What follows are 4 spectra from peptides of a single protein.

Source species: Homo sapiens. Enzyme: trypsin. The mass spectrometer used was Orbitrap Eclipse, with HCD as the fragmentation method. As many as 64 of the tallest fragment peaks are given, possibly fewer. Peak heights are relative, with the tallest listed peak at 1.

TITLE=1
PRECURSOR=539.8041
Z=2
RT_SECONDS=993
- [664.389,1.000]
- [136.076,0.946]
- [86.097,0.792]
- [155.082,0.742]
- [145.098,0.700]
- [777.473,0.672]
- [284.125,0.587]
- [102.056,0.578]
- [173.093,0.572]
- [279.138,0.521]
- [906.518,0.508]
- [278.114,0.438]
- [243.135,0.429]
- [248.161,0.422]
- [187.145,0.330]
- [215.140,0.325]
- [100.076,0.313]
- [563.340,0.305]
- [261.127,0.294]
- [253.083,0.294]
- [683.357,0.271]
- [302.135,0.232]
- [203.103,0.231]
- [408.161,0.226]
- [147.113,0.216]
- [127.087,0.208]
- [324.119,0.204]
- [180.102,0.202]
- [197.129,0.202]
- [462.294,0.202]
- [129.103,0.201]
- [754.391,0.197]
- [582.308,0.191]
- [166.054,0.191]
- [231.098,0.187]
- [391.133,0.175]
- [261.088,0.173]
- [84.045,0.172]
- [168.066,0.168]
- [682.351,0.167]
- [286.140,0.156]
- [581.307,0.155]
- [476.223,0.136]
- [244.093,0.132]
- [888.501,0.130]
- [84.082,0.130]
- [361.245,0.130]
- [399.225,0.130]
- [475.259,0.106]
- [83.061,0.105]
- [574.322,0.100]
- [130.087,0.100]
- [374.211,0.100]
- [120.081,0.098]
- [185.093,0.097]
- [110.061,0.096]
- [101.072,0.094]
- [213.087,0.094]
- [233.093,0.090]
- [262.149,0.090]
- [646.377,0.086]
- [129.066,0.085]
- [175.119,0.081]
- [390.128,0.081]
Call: ATEITTTITK (prob. 0.99)
Peak labels: 84.045 [Imm-E-H2O]; 84.082 [Imm-K-NH3]; 86.097 [Imm-L/I]; 102.056 [Imm-E]; 129.103 [y_1-H2O]; 130.087 [y_1-NH3]; 145.098 [a_2]; 147.113 [y_1]; 155.082 [b_2-H2O]; 173.093 [b_2]; 185.093 [int TT-H2O]; 187.145 [int IT-CO]; 197.129 [int IT-H2O]; 203.103 [int TT]; 213.087 [int TE-H2O]; 215.140 [int IT]; 231.098 [int TE]; 243.135 [int EI]; 248.161 [y_2]; 284.125 [b_3-H2O]; 302.135 [b_3]; 361.245 [y_3]; 462.294 [y_4]; 563.340 [y_5]; 646.377 [y_6-H2O]; 664.389 [y_6]; 777.473 [y_7]; 888.501 [y_8-H2O]; 906.518 [y_8]

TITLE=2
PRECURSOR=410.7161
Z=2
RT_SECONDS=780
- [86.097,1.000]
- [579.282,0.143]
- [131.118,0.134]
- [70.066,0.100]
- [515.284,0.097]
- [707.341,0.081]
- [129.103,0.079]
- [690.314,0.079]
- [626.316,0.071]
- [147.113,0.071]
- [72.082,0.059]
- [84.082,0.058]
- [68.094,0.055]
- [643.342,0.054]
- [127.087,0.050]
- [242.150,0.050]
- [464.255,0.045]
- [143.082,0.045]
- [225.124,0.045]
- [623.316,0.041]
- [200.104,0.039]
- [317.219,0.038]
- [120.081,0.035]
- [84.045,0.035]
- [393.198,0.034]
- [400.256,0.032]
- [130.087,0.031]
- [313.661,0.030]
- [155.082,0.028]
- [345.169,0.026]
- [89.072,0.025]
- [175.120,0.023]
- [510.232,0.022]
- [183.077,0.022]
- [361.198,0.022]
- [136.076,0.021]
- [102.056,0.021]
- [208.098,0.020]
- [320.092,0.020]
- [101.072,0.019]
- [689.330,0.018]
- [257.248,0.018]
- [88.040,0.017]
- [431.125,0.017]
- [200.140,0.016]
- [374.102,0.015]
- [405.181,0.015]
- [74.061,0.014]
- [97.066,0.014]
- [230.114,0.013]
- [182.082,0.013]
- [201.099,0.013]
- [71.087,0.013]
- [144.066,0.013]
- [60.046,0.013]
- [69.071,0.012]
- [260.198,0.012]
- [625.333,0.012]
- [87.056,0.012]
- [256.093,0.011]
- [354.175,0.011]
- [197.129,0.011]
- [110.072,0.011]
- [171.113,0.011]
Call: LQDM[Oxidation]GLK (prob. 0.99)
Peak labels: 84.045 [Imm-Q-NH3]; 84.082 [Imm-K-NH3]; 86.097 [Imm-L/I]; 88.040 [Imm-D]; 101.072 [Imm-Q]; 129.103 [y_1-H2O]; 130.087 [y_1-NH3]; 147.113 [y_1]; 171.113 [int GL]; 225.124 [b_2-NH3]; 242.150 [b_2]; 260.198 [y_2]; 317.219 [y_3]; 320.092 [int DM[Oxidation]G]; 345.169 [y_6-H2O²⁺]; 354.175 [y_6²⁺]; 400.256 [y_4-CH4SO]; 464.255 [y_4]; 515.284 [y_5-CH4SO]; 579.282 [y_5]; 643.342 [y_6-CH4SO]; 689.330 [y_6-H2O]; 690.314 [y_6-NH3]; 707.341 [y_6]

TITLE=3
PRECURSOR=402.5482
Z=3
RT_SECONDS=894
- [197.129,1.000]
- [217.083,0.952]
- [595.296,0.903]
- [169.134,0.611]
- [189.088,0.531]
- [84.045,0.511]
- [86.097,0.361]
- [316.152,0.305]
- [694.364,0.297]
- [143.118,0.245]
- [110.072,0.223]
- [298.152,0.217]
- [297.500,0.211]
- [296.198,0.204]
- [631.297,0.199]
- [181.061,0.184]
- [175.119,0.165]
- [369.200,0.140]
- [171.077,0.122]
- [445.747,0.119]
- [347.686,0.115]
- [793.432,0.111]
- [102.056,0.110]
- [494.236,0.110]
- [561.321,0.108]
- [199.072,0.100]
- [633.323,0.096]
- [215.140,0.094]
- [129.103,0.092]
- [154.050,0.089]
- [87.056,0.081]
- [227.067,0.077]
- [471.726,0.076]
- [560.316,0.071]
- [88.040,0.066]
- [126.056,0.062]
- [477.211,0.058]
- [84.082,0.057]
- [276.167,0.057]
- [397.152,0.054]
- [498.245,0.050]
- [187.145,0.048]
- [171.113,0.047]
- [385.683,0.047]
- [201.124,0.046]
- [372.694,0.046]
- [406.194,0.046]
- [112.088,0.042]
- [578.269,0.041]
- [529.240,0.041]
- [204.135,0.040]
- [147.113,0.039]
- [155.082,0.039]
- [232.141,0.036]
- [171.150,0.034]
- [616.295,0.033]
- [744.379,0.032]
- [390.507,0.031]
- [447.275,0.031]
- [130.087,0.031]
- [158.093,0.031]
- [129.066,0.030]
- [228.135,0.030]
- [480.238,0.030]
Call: SEVPVVPEHGR (prob. 0.99)
Peak labels: 84.045 [Imm-E-H2O]; 102.056 [Imm-E]; 110.072 [Imm-H]; 112.088 [Imm-R-NH3]; 158.093 [y_1-NH3]; 169.134 [int VP-CO]; 175.119 [y_1]; 189.088 [a_2]; 197.129 [int VP]; 199.072 [b_2-H2O]; 217.083 [b_2]; 232.141 [y_2]; 296.198 [int VPV]; 297.500 [y_8³⁺]; 298.152 [y_5²⁺]; 316.152 [b_3]; 347.686 [y_6²⁺]; 369.200 [y_3]; 445.747 [y_8²⁺]; 480.238 [y_4-H2O]; 498.245 [y_4]; 578.269 [y_5-NH3]; 595.296 [y_5]; 694.364 [y_6]; 793.432 [y_7]

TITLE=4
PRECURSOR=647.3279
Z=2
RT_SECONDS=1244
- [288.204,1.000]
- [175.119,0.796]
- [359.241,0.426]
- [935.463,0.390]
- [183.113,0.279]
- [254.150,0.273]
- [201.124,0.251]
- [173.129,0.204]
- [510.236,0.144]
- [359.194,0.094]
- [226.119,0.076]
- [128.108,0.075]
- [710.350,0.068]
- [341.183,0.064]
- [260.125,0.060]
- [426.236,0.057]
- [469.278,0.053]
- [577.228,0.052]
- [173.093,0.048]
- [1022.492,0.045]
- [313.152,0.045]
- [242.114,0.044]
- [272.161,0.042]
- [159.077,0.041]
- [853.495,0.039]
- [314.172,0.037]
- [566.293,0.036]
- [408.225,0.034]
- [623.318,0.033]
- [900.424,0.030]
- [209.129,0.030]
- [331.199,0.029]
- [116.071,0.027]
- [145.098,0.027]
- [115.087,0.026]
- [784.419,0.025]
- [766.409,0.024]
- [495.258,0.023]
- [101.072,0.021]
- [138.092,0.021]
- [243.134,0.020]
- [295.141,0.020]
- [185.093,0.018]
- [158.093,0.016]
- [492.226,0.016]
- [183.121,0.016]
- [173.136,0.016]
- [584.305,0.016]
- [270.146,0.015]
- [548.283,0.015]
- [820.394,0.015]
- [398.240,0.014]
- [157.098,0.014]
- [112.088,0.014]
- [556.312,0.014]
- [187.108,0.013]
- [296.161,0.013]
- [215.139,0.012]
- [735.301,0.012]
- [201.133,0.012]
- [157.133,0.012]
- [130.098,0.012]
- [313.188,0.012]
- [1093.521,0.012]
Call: VTASPQSLC[Trioxidation]ALR (prob. 0.90)
Peak labels: 101.072 [Imm-Q]; 112.088 [Imm-R-NH3]; 145.098 [int TA-CO]; 157.098 [int SP-CO]; 158.093 [y_1-NH3]; 159.077 [int AS]; 173.093 [int TA]; 173.129 [a_2]; 175.119 [y_1]; 183.113 [b_2-H2O]; 185.093 [int SP]; 201.124 [b_2]; 226.119 [int PQ]; 242.114 [int TAS-H2O]; 254.150 [b_3-H2O]; 260.125 [int TAS]; 272.161 [b_3]; 288.204 [y_2]; 295.141 [int SPQ-H2O]; 313.152 [int SPQ]; 331.199 [a_4]; 341.183 [b_4-H2O]; 359.194 [b_4]; 359.241 [y_3]; 426.236 [int PQSL]; 492.226 [y_4-H2O]; 510.236 [y_4]; 556.312 [a_6]; 566.293 [b_6-H2O]; 577.228 [int PQSLC[Trioxidation]]; 584.305 [b_6]; 623.318 [y_5]; 710.350 [y_6]; 766.409 [b_8-H2O]; 784.419 [b_8]; 820.394 [y_7-H2O]; 935.463 [y_8]; 1022.492 [y_9]

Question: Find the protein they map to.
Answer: Alpha-2-macroglobulin (A2M, Q7SIH1, Bos taurus).